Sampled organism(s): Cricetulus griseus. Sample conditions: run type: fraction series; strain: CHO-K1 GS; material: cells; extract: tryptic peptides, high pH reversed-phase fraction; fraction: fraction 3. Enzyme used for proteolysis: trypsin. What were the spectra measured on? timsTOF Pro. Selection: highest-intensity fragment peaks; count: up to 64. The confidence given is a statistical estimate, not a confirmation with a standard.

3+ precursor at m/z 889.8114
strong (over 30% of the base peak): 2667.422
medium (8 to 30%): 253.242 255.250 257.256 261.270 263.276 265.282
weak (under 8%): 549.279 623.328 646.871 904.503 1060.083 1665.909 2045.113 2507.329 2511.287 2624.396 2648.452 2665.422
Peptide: [TMTpro]-SGSSPPVSGTVDK[TMTpro]PVDLC[Carbamidomethyl]TR
Conf.: 0.60
Not ruled out: something unlisted - 0.40
Peak assignments:
ion	m/z
y4	549.279
b4	623.328
y8^2	646.871
b13^2	904.503
b16^2	1060.083
y16	2045.113
precursor	2667.422